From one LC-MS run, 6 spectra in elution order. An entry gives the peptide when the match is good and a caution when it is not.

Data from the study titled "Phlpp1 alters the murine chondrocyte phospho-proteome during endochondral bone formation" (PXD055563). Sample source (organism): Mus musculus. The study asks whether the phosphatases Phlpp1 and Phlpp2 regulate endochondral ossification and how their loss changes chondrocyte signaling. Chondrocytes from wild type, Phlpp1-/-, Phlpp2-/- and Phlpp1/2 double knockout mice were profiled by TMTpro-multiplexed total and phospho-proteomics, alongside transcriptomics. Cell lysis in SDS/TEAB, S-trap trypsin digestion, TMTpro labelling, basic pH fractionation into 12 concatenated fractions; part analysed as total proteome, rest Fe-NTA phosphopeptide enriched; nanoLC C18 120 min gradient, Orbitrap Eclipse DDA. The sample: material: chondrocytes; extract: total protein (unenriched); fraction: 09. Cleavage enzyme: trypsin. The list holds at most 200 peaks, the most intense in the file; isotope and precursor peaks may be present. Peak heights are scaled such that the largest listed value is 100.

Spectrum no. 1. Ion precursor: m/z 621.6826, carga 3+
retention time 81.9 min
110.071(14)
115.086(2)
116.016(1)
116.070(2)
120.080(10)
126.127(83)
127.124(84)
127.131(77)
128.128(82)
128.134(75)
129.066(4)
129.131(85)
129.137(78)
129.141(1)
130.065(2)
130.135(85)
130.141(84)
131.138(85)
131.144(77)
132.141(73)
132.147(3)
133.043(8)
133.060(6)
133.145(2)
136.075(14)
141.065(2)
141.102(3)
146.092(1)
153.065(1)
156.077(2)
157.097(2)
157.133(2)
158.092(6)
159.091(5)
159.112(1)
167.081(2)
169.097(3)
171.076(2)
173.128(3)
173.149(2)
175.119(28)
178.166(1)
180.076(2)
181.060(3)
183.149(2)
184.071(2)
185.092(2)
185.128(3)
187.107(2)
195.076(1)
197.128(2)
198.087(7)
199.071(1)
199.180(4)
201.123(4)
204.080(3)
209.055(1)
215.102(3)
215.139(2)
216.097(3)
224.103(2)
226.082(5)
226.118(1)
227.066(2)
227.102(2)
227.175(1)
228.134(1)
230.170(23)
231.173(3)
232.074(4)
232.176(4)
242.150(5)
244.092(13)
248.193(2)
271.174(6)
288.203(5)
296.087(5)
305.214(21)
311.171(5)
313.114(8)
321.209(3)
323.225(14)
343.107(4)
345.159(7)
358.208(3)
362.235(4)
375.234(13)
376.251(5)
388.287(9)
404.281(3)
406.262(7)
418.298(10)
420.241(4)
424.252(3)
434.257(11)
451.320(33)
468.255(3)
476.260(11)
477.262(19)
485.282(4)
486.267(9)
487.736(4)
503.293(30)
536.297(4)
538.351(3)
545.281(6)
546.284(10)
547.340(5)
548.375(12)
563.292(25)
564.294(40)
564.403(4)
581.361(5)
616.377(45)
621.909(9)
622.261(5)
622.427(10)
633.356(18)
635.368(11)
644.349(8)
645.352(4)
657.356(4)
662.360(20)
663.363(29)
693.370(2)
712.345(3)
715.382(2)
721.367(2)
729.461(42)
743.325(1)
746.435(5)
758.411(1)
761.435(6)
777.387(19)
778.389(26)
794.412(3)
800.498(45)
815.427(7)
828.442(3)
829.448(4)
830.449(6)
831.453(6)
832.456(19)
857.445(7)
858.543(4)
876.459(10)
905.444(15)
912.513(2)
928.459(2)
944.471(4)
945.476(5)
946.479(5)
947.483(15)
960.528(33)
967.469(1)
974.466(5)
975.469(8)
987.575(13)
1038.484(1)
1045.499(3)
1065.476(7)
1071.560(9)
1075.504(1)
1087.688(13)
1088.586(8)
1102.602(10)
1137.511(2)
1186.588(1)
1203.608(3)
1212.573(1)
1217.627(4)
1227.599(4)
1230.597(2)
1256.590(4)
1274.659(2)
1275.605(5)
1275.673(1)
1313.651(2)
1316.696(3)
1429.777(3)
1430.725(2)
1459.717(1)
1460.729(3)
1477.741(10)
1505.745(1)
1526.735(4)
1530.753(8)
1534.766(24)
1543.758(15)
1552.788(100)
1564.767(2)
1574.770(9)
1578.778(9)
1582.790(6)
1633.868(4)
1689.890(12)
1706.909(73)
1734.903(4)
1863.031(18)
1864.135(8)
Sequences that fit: none found

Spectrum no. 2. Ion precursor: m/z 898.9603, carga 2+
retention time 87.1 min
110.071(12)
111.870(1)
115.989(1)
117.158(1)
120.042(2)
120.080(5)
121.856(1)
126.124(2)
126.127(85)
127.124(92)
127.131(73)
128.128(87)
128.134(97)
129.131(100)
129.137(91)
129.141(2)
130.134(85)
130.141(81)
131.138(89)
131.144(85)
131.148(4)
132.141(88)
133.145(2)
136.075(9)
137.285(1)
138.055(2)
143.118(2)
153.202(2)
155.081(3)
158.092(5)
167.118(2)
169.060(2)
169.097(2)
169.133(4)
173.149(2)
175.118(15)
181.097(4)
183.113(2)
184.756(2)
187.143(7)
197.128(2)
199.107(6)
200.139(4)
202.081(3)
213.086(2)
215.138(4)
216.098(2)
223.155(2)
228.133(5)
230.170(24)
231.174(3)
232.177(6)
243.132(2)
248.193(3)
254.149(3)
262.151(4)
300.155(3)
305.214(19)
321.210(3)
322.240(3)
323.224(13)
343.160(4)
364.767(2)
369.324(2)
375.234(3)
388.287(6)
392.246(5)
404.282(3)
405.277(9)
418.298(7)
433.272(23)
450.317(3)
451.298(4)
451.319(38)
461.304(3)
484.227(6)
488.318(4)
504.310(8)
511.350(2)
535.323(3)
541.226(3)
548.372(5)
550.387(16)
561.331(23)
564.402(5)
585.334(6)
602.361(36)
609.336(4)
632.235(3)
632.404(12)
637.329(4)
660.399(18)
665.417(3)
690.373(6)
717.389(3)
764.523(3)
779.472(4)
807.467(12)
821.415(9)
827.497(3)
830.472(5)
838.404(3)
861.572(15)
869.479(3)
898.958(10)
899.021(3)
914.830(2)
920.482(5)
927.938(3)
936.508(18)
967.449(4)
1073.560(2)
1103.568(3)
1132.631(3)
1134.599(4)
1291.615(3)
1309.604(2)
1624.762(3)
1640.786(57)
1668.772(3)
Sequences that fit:
1. [TMTpro]-SGGMSNELN[Deamidated]NIISR (99%)
Cleavages seen: 11 of 13
Annotation:
y1+	175.118
y2+	262.151
y3+	375.234
y4+	488.318
y5+	602.361
y6+	717.389
y7+	830.472
y9+	1073.560
b1+	392.246
b4+	637.329
b6+	838.404
b7+	967.449
b10+	1309.604
y1-NH3+	158.092
y5-NH3+	585.334
a4+	609.336
prec++	898.958
whole tag	305.214
tag reporter	126.124
tag reporter	126.127
tag reporter	127.124
tag reporter	127.131
tag reporter	128.128
tag reporter	128.134
tag reporter	129.131
tag reporter	129.137
tag reporter	129.141
tag reporter	130.134
tag reporter	130.141
tag reporter	131.138
tag reporter	131.144
tag reporter	131.148
tag reporter	132.141
tag reporter	133.145

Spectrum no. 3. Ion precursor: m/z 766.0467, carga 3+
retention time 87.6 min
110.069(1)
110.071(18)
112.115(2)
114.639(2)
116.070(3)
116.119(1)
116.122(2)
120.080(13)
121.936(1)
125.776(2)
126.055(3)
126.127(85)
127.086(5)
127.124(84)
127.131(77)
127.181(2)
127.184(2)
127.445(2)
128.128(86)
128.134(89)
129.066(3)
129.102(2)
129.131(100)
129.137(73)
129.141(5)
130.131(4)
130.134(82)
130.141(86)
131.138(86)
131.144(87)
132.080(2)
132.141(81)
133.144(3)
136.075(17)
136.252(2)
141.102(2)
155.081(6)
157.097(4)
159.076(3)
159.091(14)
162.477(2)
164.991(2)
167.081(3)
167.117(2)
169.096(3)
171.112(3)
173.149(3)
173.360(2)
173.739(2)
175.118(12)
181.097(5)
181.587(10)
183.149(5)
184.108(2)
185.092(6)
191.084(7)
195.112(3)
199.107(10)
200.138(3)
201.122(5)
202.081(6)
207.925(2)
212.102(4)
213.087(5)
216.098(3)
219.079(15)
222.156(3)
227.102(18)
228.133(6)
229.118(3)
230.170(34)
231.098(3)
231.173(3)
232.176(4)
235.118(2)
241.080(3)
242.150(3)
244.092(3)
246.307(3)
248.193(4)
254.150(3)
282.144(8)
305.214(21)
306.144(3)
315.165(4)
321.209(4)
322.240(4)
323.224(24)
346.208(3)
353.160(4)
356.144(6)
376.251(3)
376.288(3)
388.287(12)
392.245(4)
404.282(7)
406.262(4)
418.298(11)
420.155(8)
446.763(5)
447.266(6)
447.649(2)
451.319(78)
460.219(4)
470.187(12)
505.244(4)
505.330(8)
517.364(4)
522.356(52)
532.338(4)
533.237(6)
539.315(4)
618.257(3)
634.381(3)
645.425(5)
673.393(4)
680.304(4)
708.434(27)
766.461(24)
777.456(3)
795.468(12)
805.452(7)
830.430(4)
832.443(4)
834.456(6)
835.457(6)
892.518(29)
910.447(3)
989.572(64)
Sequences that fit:
1. M[Oxidation]ASNIFGTPEENPPSWAK[TMTpro] (99%)
Cleavages seen: 10 of 17
Annotation:
y1+	451.319
y2+	522.356
y3+	708.434
y4+	795.468
y5+	892.518
y5++	446.763
y6+	989.572
b2+	219.079
b4+	420.155
b5+	533.237
b6+	680.304
y2-NH3+	505.330
y3-NH3++	346.208
y4-H2O+	777.456
b2-CH4SO+	155.081
a2+	191.084
a5+	505.244
int PS-CO	157.097
int AS	159.076
int PS-H2O	167.081
int PP-CO	167.117
int TP-CO	171.112
int TP-H2O	181.097
int NP-CO	184.108
int PS	185.092
int PP	195.112
int TP	199.107
int NI-CO	200.138
int SN	202.081
int NP	212.102
int EN-CO	216.098
int PE	227.102
int NI	228.133
int EN	244.092
int PPS	282.144
int FGT	306.144
int SNI	315.165
int PEE	356.144
int PEEN	470.187
F immonium	120.080
W immonium	159.091
whole tag	305.214
tag reporter	126.127
tag reporter	127.124
tag reporter	127.131
tag reporter	128.128
tag reporter	128.134
tag reporter	129.131
tag reporter	129.137
tag reporter	129.141
tag reporter	130.131
tag reporter	130.134
tag reporter	130.141
tag reporter	131.138
tag reporter	131.144
tag reporter	132.141
tag reporter	133.144
y5++ isotope	447.266

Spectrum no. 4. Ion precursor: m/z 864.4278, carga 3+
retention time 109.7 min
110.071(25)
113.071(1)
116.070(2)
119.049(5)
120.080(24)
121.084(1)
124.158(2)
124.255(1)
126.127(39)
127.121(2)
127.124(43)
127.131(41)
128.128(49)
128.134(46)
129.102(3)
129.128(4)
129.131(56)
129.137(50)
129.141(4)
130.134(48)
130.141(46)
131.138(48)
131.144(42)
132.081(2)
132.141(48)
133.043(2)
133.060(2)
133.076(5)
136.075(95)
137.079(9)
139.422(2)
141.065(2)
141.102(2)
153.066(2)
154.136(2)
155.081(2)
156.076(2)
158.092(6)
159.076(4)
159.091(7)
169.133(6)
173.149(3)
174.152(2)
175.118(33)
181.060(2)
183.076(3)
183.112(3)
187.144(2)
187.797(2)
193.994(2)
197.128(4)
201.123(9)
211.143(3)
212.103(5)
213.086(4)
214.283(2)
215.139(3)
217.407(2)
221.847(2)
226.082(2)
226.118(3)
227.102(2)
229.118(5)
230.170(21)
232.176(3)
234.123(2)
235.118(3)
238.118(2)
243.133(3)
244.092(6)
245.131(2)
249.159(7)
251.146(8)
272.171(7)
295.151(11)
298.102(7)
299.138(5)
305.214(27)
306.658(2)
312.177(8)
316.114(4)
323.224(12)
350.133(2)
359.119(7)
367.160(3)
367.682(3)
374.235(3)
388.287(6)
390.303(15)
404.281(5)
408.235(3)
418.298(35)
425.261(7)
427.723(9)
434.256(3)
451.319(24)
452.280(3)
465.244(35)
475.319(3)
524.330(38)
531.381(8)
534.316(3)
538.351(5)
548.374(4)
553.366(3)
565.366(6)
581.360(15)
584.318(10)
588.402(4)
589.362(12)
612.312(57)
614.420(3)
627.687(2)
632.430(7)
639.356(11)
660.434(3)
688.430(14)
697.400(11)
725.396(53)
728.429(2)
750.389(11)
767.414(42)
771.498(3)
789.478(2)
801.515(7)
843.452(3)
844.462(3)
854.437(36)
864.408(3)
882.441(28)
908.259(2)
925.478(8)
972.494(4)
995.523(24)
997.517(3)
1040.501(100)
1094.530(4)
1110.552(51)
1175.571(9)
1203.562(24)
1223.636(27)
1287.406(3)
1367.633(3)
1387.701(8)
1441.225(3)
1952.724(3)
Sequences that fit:
1. [TMTpro]-C[Carbamidomethyl]FLEADYYIDIDQDVLHR selected as M+2 (99%)
Cleavages seen: 17 of 17
Annotation:
y1+	175.118
y2+	312.177
y3+	425.261
y4+	524.330
y5+	639.356
y6+	767.414
y7+	882.441
y8+	995.523
y9+	1110.552
y10+	1223.636
b1+	465.244
b2+	612.312
b3+	725.396
b4+	854.437
b5+	925.478
b6+	1040.501
b7+	1203.562
y1-NH3+	158.092
y2-NH3+	295.151
y3-NH3+	408.235
y6-NH3+	750.389
a2+	584.318
a3+	697.400
a7+	1175.571
int ID-CO	201.123
int LE-CO	215.139
int ID	229.118
int LE	243.133
int DQ	244.092
int EAD-H2O	298.102
int EAD	316.114
int ADY	350.133
int DQD	359.119
H immonium	110.071
F immonium	120.080
C(cam) immonium	133.043
Y immonium	136.075
whole tag	305.214
tag reporter	126.127
tag reporter	127.121
tag reporter	127.124
tag reporter	127.131
tag reporter	128.128
tag reporter	128.134
tag reporter	129.128
tag reporter	129.131
tag reporter	129.137
tag reporter	129.141
tag reporter	130.134
tag reporter	130.141
tag reporter	131.138
tag reporter	131.144
tag reporter	132.141
F immonium isotope	121.084
Y immonium isotope	137.079

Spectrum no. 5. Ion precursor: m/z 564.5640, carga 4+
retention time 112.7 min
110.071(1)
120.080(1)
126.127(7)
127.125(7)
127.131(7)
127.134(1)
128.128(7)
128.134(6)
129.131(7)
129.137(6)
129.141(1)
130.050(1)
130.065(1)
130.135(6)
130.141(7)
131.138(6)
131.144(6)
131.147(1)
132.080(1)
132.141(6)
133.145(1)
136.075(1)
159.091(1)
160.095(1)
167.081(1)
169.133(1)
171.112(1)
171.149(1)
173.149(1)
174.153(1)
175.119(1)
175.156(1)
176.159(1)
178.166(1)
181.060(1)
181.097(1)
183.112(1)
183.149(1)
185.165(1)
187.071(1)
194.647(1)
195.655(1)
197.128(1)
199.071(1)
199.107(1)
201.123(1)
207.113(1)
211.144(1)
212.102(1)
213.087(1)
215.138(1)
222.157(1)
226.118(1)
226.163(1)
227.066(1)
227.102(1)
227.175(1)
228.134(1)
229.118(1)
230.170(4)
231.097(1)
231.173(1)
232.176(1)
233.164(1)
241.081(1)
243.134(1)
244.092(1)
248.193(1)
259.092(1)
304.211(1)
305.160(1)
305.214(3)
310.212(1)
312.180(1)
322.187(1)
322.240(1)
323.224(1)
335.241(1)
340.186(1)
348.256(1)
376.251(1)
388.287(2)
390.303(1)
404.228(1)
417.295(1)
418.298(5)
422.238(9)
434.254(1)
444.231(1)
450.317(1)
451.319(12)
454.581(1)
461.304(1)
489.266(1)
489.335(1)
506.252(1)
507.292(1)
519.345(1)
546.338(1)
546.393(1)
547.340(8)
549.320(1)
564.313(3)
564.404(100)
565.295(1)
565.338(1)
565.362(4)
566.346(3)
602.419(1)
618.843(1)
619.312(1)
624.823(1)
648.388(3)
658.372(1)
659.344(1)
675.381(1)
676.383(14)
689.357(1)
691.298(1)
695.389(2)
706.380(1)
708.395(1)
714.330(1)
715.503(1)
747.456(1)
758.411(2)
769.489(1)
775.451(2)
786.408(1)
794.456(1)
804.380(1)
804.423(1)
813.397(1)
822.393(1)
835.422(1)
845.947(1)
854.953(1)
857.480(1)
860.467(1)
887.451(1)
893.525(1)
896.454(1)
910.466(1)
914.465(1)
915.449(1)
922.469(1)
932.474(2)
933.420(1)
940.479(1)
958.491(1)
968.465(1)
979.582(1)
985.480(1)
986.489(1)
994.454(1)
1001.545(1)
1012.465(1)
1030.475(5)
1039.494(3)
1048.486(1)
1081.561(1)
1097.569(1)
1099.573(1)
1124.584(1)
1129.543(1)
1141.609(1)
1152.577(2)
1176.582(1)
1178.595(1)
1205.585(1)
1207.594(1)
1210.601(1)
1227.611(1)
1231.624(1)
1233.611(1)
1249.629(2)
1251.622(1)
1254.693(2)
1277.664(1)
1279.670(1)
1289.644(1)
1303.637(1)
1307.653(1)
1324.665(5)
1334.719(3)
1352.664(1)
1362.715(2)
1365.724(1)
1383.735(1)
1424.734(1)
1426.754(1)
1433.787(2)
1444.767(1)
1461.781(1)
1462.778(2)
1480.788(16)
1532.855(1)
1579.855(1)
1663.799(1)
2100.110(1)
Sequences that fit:
1. [TMTpro]-IEEVPELPLVVEDK[TMTpro] with a calcium ion in place of two protons (+37.947 Da) (unlocalised) (90%)
Annotation:
y1+	451.319
y1++	226.163
y2+	566.346
y3+	695.389
y4+	794.456
y5+	893.525
y9+	1383.735
y10+	1480.788
y11+	1579.855
y12++	854.953
b1+	418.298
b2+	547.340
b3+	676.383
b4+	775.451
b6+	1039.494
b7+	1152.577
b8+	1249.629
b9+	1362.715
b10+	1461.781
y2-NH3+	549.320
y9-H2O+	1365.724
y10-H2O+	1462.778
y12-H2O++	845.947
y13-H2O++	910.466
b3-H2O+	658.372
b8-H2O+	1231.624
a1+	390.303
a2+	519.345
a3+	648.388
a4+	747.456
a7+	1124.584
a9+	1334.719
a10+	1433.787
int VP-CO	169.133
int LP-CO	183.149
int VP	197.128
int EV-CO	201.123
int LP	211.144
int EV	229.118
int EE-CO	231.097
int EE-H2O	241.081
int EE	259.092
int PLV	310.212
whole tag	305.214
tag reporter	126.127
tag reporter	127.125
tag reporter	127.131
tag reporter	127.134
tag reporter	128.128
tag reporter	128.134
tag reporter	129.131
tag reporter	129.137
tag reporter	129.141
tag reporter	130.135
tag reporter	130.141
tag reporter	131.138
tag reporter	131.144
tag reporter	131.147
tag reporter	132.141
tag reporter	133.145

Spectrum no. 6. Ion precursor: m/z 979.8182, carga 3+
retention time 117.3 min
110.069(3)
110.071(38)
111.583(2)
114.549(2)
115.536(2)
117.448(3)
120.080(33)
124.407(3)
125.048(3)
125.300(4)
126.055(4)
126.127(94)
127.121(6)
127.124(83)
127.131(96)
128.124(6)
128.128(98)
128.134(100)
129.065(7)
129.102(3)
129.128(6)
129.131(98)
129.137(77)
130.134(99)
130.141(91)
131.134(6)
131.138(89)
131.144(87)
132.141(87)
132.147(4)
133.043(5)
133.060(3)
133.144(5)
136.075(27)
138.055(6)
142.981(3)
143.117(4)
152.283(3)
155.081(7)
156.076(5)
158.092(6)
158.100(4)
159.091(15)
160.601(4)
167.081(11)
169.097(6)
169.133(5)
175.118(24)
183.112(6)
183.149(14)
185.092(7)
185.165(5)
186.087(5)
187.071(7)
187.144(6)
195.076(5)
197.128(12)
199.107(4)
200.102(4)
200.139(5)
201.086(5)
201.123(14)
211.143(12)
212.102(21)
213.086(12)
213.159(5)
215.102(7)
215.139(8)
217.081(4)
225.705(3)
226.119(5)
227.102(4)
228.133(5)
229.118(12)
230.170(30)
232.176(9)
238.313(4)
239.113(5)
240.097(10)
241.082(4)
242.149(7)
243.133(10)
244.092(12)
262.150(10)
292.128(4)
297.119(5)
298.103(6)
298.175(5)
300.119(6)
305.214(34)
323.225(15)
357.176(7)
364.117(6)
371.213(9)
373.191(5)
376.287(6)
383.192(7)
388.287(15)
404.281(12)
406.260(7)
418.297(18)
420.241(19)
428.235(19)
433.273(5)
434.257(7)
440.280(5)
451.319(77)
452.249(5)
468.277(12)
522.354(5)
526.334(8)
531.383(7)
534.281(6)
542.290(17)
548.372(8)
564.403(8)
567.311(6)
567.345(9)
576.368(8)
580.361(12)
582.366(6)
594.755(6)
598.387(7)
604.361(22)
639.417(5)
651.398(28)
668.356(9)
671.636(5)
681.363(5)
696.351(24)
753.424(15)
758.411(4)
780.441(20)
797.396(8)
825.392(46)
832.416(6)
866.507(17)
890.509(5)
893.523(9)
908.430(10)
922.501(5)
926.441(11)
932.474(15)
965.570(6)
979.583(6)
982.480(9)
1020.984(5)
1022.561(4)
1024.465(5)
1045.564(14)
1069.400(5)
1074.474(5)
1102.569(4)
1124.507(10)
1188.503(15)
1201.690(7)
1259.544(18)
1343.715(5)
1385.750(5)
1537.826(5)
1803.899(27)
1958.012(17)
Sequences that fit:
1. [TMTpro]-DFEETM[Oxidation]DALQADIDQLEAEK[TMTpro] selected as M+2 (98%)
Cleavages seen: 12 of 19
Annotation:
y1+	451.319
y2+	580.361
y3+	651.398
y4+	780.441
y5+	893.523
b1+	420.241
b2+	567.311
b3+	696.351
b4+	825.392
b5+	926.441
b7+	1188.503
b8+	1259.544
b5-H2O+	908.430
b7-CH4SO+	1124.507
a3+	668.356
a4+	797.396
int IDQ	357.176
int TM[Oxidation]D	364.117
F immonium	120.080
whole tag	305.214
tag reporter	126.127
tag reporter	127.121
tag reporter	127.124
tag reporter	127.131
tag reporter	128.124
tag reporter	128.128
tag reporter	128.134
tag reporter	129.128
tag reporter	129.131
tag reporter	129.137
tag reporter	130.134
tag reporter	130.141
tag reporter	131.134
tag reporter	131.138
tag reporter	131.144
tag reporter	132.141
tag reporter	132.147
tag reporter	133.144